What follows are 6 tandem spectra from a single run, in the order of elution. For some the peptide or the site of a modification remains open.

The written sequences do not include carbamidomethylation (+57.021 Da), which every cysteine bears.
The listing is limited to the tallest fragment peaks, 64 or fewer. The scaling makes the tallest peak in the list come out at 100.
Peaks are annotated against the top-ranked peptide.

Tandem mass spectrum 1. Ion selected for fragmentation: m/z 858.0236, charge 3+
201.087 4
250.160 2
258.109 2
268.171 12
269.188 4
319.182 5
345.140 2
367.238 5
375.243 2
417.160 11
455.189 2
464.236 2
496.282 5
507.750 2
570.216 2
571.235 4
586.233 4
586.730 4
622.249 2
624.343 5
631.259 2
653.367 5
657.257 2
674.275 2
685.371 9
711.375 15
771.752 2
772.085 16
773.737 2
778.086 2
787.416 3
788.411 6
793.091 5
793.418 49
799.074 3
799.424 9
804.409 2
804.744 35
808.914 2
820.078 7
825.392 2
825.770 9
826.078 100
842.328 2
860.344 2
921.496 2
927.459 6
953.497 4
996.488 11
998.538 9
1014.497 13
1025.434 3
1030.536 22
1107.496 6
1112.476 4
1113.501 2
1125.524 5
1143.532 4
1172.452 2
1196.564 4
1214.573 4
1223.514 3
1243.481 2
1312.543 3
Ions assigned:
y2+ +SR(+6.02) 268.171
y3+ +V 367.238
y4+ +E 496.282
y5+ +Q 624.343
y6+ +S 711.375
y8+ +S(+79.97)F 1025.434
y9+ +S 1112.476
y11+ +AE 1312.543
b3+ +AAD 258.109
b4+ +S 345.140
b7+ +QNS 674.275
b9+ +GE 860.344
y2-H2O+ 250.160
y8-H3PO4+ 927.459
y8-H3PO4++ 464.236
y9-H3PO4+ 1014.497
y9-H3PO4++ 507.750
y10-H3PO4+ 1143.532
y10-H2O+ 1223.514
y11-H3PO4+ 1214.573
b5-H2O+ 455.189
b6-NH3+ 570.216
b7-NH3+ 657.257
b9-H2O+ 842.328
b13-NH3+ 1172.452
b14-NH3+ 1243.481
Candidates:
1. AADSQNSGEGNTGAAESS(+79.97)FSQEVSR(+6.02) (prob. 98%)
Chemical formula: C91[13C]6H153N32O48P
Explained intensity: 22%
From protein: Nucleoprotein TPR (TPR, P12270)
Organism: Homo sapiens

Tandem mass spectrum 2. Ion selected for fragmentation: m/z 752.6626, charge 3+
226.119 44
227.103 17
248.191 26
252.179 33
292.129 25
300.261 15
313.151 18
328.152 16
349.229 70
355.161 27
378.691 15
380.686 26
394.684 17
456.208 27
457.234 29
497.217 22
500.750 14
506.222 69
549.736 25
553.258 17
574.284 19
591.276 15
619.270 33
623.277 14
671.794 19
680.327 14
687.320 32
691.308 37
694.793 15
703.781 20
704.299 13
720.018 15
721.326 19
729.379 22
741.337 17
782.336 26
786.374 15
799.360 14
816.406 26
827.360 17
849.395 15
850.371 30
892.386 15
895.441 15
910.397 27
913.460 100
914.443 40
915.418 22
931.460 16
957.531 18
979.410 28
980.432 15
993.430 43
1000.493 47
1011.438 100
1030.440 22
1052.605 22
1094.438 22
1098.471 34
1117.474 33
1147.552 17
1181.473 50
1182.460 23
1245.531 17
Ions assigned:
y2+ +AR(+6.02) 252.179
y3+ +P 349.229
y7+ 827.360
y9++ +PS 506.222
y10+ +S 1098.471
y10++ 549.736
y11++ +F 623.277
b3+ +TPE 328.152
b4+ +Q 456.208
b5+ +Y 619.270
b6+ +Y 782.336
b7+ +Q 910.397
b8+ +T 1011.438
b10+ +FS 1245.531
y7-H3PO4+ 729.379
y8-H3PO4+ 816.406
y9-H3PO4+ 913.460
y9-H3PO4++ 457.234
y9-H2O++ 497.217
y10-H3PO4+ 1000.493
y10-H3PO4++ 500.750
y11-H3PO4+ 1147.552
y11-H3PO4++ 574.284
y17-H3PO4++ 980.432
b7-H2O+ 892.386
b8-H2O+ 993.430
a5+ 591.276
PE internal 227.103
QY internal 292.129
PEQ internal 355.161
Candidates:
1. TPEQYYQTFSPSSSHS(+79.97)PAR(+6.02) (prob. 65%)
2. TPEQYYQTFSPSSS(+79.97)HSPAR(+6.02) (prob. 15%)
3. TPEQYYQTFSPSS(+79.97)SHSPAR(+6.02) (prob. 15%)
From protein: Retinoic acid-induced protein 1 (RAI1, Q7Z5J4)
Organism: Homo sapiens

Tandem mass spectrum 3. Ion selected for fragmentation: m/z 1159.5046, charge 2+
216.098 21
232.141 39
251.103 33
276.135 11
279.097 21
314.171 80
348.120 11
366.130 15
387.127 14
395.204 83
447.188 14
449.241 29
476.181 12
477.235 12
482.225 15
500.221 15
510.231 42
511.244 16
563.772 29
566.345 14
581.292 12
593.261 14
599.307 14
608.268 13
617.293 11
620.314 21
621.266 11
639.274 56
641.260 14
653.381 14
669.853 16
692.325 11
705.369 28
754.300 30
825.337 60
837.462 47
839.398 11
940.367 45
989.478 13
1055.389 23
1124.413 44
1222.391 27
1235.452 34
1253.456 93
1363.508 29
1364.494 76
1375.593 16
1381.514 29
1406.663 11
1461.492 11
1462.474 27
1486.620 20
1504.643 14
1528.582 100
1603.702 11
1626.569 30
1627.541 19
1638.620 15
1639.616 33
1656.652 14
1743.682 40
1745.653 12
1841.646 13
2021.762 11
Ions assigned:
y5+ 566.345
y6+ +S 653.381
y8+ +PS 837.462
y13-H3PO4+ 1375.593
y14-H3PO4+ 1504.643
y15-H3PO4+ 1603.702
b6-H2O+ 599.307
b19-H2O+ 2021.762
Candidates:
1. VSITSEVES(+79.97)TSNS(+79.97)PSSSSLQK(+4.03) (prob. 40%)
2. VSITSEVESTS(+79.97)NS(+79.97)PSSSSLQK(+4.03) (prob. 20%)
3. VSITSEVEST(+79.97)SNS(+79.97)PSSSSLQK(+4.03) (prob. 10%)
4. VSITSEVES(+79.97)TS(+79.97)NSPSSSSLQK(+4.03) (prob. 5%)

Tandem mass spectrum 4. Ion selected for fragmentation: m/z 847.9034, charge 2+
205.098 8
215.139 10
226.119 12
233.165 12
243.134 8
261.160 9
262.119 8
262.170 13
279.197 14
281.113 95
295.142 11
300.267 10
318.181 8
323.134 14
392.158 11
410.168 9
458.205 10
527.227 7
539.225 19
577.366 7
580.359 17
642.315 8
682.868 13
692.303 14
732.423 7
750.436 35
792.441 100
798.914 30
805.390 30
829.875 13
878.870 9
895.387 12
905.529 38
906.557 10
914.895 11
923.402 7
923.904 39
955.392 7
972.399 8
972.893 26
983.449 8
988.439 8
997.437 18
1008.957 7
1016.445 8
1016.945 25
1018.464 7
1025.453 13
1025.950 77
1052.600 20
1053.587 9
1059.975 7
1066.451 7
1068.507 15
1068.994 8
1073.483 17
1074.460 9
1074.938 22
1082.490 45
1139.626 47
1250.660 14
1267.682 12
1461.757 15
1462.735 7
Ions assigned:
y2+ +QK(+4.03) 279.197
y5+ +STI 580.359
y7+ +PD 792.441
y8+ +L 905.529
y9+ +F 1052.600
y10+ +S 1139.626
y11+ +Q 1267.682
y12++ +P 682.868
y2-NH3+ 262.170
y11-NH3+ 1250.660
b4-H3PO4+ 458.205
b6-H3PO4+ 692.303
b7-H3PO4+ 805.390
prec-H3PO4++ 798.914
PDSTIQ internal 642.315
Candidates:
1. YS(+79.97)PQSFLPDSTIQK(+4.03) (prob. 99%)
Chemical formula: C73H108[2H]4N17O27P
Explained intensity: 33%
From protein: Retroelement silencing factor 1 (RESF1, Q9HCM1)
Organism: Homo sapiens

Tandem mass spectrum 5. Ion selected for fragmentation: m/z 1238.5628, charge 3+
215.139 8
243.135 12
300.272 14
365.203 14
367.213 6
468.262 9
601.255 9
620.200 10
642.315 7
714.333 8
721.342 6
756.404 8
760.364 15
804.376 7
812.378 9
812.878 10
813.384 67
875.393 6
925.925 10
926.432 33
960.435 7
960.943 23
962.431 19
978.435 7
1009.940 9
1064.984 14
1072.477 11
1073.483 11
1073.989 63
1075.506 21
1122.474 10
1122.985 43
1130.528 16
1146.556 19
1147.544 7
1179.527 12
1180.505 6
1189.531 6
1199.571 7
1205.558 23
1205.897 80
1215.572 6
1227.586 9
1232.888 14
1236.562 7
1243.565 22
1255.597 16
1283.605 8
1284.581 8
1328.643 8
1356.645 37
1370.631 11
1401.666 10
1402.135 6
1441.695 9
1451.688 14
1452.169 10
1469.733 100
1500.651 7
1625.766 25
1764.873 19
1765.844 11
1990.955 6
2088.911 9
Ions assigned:
y3+ +SEK(+4.03) 367.213
y4+ +T 468.262
y6+ +YE 760.364
y7+ +D 875.393
y8+ +S 962.431
y9+ +L 1075.506
y10+ +A 1146.556
y11+ +H 1283.605
y11++ 642.315
y12+ +S 1370.631
y13+ +A 1441.695
y13++ 721.342
y15+ +PS 1625.766
y15++ 813.384
y17++ +PE 926.432
y18++ +S(+79.97) 1009.940
y20++ +PE 1122.985
y21++ +L 1179.527
b2+ +IE 243.135
b5+ +EDN 601.255
b6+ +L 714.333
b8+ +TY 978.435
b10+ +QH 1243.565
b11+ +L 1356.645
b12+ +L 1469.733
b17+ 2088.911
b22++ 1284.581
y15-H2O++ 804.376
y18-H3PO4++ 960.943
y20-H3PO4++ 1073.989
y21-H3PO4++ 1130.528
y23-H3PO4++ 1255.597
b8-H2O+ 960.435
b15-H3PO4+ 1764.873
b17-H3PO4+ 1990.955
a2+ 215.139
a10+ 1215.572
prec-H3PO4+++ 1205.897
prec-NH3+++ 1232.888
PES(+79.97)PE internal 620.200
Candidates:
1. IEEDNLTYQHLLPES(+79.97)PEPSASHALSDYETSEK(+4.03) (prob. 99%)
Chemical formula: C157H234[2H]4N39O63P
Explained intensity: 77%
From protein: CDK5 regulatory subunit-associated protein 2 (CDK5RAP2, Q96SN8)
Organism: Homo sapiens

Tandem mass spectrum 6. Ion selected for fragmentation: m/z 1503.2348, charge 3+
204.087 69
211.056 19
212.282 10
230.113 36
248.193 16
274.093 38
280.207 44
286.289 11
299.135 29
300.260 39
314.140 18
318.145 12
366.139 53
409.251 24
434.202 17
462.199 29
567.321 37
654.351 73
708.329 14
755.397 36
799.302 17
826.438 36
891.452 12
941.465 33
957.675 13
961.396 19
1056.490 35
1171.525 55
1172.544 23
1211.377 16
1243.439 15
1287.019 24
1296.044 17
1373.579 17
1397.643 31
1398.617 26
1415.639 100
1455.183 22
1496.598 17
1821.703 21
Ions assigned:
y2+ +VR(+6.02) 280.207
y3+ +E 409.251
y5+ +GT 567.321
y6+ +S 654.351
y7+ +T 755.397
y8+ +A 826.438
y9+ +D 941.465
y10+ +D 1056.490
y11+ +D 1171.525
y13+ +PF 1415.639
y13++ 708.329
b2+ +TQ 230.113
y13-H2O+ 1397.643
y13-NH3+ 1398.617
y24-H2O++ 1287.019
b3-H3PO4+ 299.135
b4-H3PO4+ 462.199
b10-H2O+ 1243.439
Candidates:
1. TQS(+79.97)YPTDWSDDESNNPFSSTDANGDS(+79.97)NPFDDDATSGTEVR(+6.02) (prob. 20%)
2. TQS(+79.97)YPTDWS(+79.97)DDESNNPFSSTDANGDSNPFDDDATSGTEVR(+6.02) (prob. 10%)
3. TQS(+79.97)YPTDWSDDESNNPFS(+79.97)STDANGDSNPFDDDATSGTEVR(+6.02) (prob. 5%)
4. TQS(+79.97)YPTDWSDDESNNPFSS(+79.97)TDANGDSNPFDDDATSGTEVR(+6.02) (prob. 5%)

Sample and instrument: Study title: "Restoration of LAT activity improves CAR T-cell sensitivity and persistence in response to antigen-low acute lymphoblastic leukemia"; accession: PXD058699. Species of origin: Homo sapiens. Sample details: strain: Jurkat (CD22BBz CAR clone) co-incubated with NALM6; material: cells; time: 15 min co-incubation; extract: phosphopeptides (TiO2 and Fe-NTA enrichment); fraction: high pH fraction 5. Cleavage enzyme: trypsin. Note that the data were acquired on Q Exactive HF-X with HCD fragmentation.